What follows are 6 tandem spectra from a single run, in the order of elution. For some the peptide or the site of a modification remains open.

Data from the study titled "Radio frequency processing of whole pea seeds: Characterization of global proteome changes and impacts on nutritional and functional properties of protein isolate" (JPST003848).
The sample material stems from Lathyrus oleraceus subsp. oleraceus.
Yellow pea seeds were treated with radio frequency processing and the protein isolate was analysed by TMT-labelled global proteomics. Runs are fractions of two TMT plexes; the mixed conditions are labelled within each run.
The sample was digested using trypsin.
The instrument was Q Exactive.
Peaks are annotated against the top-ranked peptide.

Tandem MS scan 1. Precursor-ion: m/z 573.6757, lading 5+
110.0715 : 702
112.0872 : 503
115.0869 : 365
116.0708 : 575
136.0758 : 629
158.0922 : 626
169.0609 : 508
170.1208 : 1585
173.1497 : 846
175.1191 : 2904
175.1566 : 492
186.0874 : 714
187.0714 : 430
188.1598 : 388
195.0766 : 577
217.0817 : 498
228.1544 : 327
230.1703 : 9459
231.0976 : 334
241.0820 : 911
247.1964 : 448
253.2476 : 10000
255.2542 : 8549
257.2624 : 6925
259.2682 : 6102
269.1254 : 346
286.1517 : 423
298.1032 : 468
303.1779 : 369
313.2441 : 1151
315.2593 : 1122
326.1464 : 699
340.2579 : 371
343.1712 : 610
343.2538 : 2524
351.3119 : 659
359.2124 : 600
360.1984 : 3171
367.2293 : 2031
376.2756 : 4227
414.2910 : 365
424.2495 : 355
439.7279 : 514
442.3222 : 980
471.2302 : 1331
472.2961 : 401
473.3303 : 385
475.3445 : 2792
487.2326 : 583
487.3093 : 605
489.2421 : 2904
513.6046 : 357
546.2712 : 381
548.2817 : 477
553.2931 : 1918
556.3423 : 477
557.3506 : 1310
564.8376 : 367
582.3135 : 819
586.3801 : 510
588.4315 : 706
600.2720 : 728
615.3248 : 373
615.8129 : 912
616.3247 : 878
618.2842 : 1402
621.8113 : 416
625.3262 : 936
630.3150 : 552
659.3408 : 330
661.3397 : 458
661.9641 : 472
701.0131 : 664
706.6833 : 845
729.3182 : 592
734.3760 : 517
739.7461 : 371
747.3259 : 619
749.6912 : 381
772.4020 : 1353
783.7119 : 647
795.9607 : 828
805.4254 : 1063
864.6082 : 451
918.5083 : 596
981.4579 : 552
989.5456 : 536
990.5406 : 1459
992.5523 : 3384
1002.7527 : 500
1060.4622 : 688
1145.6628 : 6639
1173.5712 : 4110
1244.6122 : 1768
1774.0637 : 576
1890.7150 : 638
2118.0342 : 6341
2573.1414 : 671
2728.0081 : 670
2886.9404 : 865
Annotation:
y1+ +R 175.1191
y2+ +Q 303.1779
y3+ +G 360.1984
y4+ +E 489.2421
y5+ +E 618.2842
y6+ +E 747.3259
b1+ +(tmt)-H 367.2293
b2+ +G 424.2495
b3+ +E 553.2931
b7++ 548.2817
b10+++ +YEK(tmt) 582.3135
b11+++ +E 625.3262
b13+ +ED 2118.0342
b13+++ 706.6833
b14+++ +E 749.6912
y1-NH3+ 158.0922
y2-NH3+ 286.1517
y3-NH3+ 343.1712
y4-H2O+ 471.2302
y5-H2O+ 600.2720
y6-H2O+ 729.3182
imm. H 110.0715
imm. R-NH3 112.0872
imm. Y 136.0758
tag ion 230.1703
Best candidate: (tmt)-HGEW(ox)RPSYEK(tmt)EEDEEEGQR
Certainty: 40%
Other candidates: (tmt)-HGEWRP(ox)SYEK(tmt)EEDEEEGQR 35%
The fragments leave the site open.
Precursor neutral mass: 2863.342 Da

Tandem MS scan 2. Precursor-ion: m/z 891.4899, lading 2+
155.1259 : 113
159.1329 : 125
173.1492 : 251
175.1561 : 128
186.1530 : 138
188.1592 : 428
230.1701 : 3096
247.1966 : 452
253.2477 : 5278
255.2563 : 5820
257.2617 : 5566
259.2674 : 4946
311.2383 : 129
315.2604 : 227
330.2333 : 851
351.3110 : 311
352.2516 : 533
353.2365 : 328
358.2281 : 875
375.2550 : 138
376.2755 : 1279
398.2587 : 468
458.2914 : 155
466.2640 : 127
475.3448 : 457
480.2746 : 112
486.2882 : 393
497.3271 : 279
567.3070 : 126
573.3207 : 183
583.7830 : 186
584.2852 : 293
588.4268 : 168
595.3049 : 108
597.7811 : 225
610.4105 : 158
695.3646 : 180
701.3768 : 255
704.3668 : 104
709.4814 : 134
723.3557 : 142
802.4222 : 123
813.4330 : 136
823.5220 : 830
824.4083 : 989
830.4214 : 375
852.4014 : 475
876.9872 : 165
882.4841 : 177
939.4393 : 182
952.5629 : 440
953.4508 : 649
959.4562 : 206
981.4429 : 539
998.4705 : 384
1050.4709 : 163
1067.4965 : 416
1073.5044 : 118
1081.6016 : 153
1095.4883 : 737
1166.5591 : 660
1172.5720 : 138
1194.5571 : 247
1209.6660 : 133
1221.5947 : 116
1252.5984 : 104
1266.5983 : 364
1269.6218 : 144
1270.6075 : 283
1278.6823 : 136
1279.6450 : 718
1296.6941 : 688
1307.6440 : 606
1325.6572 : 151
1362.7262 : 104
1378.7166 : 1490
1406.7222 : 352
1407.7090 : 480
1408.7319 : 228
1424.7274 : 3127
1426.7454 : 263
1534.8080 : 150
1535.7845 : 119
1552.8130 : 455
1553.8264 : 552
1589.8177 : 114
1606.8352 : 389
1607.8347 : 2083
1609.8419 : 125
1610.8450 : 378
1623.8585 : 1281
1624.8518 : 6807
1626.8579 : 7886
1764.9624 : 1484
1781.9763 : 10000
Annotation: nothing assigned
Best candidate: unknown
Precursor neutral mass: 1780.965 Da

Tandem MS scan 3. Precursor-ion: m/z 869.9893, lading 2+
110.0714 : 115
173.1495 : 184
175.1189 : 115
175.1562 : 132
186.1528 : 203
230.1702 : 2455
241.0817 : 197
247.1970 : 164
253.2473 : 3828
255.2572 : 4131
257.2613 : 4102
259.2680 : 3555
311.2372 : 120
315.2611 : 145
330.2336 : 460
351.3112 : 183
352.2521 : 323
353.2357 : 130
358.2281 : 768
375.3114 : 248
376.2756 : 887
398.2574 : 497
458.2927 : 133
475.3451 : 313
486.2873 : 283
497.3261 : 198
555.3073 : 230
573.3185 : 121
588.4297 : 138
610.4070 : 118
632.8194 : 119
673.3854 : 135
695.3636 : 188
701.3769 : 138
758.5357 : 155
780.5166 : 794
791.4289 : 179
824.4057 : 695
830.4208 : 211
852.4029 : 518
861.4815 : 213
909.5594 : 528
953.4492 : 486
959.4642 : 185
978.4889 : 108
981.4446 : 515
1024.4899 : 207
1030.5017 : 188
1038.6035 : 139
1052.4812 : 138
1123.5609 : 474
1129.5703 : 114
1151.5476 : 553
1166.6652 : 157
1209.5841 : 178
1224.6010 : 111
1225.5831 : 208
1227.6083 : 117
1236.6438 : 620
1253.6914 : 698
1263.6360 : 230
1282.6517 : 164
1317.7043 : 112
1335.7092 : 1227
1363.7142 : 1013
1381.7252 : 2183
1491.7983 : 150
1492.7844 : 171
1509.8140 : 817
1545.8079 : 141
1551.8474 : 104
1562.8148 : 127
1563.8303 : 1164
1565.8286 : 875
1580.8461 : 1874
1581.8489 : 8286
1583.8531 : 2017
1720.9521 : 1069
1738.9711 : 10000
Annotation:
y1+ +K(tmt) 376.2756
y2+ +V 475.3451
y3+ +I 588.4297
y5+ +AV 758.5357
y6+ +E(na) 909.5594
y7+ +E 1038.6035
y8+ +Q 1166.6652
y9+ +S 1253.6914
b1+ +(tmt)-Q 358.2281
b2+ +Q 486.2873
b3+ +S 573.3185
b4+ +Q 701.3769
b5+ +E 830.4208
b6+ +E(na) 981.4446
b7+ +A 1052.4812
b8+ +V 1151.5476
b10+ +IV 1363.7142
b3-H2O+ 555.3073
a1+ 330.2336
a2+ 458.2927
a4+ 673.3854
a6+ 953.4492
a7+ 1024.4899
a8+ 1123.5609
a10+ 1335.7092
parent-NH3++ 861.4815
parent+ 1738.9711
tag ion 230.1702
Best candidate: (tmt)-QQSQEEAVIVK(tmt) with a sodium ion in place of a proton (+21.982 Da) (unlocalised)
Certainty: 75%
Other candidates: nothing close
Precursor neutral mass: 1737.964 Da

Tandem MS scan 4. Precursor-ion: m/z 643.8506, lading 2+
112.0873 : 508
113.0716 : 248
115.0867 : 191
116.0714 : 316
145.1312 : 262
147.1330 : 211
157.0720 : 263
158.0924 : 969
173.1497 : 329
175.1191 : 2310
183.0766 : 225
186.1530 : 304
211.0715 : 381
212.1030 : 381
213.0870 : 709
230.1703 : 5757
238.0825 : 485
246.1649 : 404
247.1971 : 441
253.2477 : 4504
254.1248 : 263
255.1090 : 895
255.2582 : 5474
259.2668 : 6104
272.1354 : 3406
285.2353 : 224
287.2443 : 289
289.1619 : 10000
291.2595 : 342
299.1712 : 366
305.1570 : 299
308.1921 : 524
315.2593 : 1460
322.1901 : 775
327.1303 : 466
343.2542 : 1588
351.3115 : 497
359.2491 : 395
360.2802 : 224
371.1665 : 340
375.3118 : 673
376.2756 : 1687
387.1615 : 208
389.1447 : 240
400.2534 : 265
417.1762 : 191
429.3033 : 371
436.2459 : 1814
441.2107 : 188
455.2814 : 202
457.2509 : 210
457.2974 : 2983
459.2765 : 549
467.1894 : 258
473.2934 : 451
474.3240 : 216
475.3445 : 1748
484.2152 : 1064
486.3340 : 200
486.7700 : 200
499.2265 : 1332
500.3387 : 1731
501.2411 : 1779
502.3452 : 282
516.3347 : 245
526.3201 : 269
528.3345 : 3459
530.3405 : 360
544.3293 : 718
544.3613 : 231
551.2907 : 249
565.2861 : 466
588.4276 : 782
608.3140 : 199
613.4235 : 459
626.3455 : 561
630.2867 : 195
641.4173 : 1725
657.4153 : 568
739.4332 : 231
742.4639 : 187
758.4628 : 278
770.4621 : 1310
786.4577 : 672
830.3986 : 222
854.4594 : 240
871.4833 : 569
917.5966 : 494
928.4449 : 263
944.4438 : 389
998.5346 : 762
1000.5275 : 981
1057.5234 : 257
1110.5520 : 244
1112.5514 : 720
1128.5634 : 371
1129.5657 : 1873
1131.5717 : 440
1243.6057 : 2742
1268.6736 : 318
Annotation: nothing assigned
Best candidate: no confident match
Precursor neutral mass: 1285.687 Da

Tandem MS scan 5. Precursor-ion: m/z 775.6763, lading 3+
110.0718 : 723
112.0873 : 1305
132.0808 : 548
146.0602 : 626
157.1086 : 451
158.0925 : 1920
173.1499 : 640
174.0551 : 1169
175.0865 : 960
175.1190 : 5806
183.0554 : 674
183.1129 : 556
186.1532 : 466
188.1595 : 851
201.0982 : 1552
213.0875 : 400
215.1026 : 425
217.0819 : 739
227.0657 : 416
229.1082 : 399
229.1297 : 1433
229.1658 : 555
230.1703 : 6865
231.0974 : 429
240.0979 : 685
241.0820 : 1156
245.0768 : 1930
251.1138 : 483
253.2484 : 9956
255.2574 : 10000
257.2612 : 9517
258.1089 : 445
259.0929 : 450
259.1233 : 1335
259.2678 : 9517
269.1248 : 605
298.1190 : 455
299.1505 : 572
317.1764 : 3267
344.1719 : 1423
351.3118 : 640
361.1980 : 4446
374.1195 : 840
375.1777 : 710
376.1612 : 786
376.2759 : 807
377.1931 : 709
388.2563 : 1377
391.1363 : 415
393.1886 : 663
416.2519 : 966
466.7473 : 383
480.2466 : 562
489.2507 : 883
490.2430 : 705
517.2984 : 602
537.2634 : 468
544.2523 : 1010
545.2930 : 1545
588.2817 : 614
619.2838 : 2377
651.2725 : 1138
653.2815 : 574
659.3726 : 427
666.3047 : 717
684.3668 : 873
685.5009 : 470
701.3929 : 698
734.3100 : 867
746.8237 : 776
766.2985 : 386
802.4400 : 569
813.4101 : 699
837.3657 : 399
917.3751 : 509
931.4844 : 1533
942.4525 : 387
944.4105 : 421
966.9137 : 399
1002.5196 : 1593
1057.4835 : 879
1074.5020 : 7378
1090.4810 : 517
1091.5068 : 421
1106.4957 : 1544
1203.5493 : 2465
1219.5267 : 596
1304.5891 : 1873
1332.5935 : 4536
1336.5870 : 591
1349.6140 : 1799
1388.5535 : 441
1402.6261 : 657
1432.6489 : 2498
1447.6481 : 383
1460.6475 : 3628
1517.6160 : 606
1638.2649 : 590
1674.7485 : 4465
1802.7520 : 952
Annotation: nothing assigned
Best candidate: unknown
Precursor neutral mass: 2324.007 Da

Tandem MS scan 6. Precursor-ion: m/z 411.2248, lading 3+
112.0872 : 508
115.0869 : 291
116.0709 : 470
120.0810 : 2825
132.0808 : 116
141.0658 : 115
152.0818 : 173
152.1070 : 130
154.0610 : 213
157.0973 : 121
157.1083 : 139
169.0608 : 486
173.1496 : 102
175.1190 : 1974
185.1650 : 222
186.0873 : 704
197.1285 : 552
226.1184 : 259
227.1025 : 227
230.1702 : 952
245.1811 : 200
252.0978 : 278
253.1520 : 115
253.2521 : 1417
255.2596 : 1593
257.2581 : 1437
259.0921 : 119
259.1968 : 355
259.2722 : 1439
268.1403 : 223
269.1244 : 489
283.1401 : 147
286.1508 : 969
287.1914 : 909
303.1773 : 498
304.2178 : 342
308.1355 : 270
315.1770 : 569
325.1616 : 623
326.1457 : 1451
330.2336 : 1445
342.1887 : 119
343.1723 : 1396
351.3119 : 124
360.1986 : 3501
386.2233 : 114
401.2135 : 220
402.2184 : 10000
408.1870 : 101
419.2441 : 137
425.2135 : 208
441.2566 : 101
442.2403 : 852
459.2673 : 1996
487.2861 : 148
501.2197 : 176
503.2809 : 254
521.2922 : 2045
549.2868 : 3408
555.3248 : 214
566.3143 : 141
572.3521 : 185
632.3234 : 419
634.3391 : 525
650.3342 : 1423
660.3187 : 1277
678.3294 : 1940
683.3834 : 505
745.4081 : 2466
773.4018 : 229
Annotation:
y1+ +R 175.1190
y2+ +Q 303.1773
y3+ +G 360.1986
y4+ +V 459.2673
y5+ +L 572.3521
y6+ +E(-h2o) 683.3834
b1+ +(tmt)-G 287.1914
b2+ +D 402.2184
b3+ +F 549.2868
b4+ +E(-h2o) 660.3187
b5+ +L 773.4018
y1-H2O+ 157.1083
y2-NH3+ 286.1508
y3-H2O+ 342.1887
y3-NH3+ 343.1723
y4-H2O+ 441.2566
y4-NH3+ 442.2403
y5-NH3+ 555.3248
a1+ 259.1968
a3+ 521.2922
a4+ 632.3234
a5+ 745.4081
int(VG) 157.0973
int(GQ) 186.0873
imm. R-NH3 112.0872
imm. F 120.0810
tag ion 230.1702
Best candidate: (tmt)-GDFE(-h2o)LVGQR
Certainty: 90%
Other candidates: nothing close
PTMs: a TMT 6/10/11-plex tag on the N-terminus and dehydration on E4
Error: -2.8 ppm
Share of listed intensity explained: 65%
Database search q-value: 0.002
Precursor neutral mass: 1230.653 Da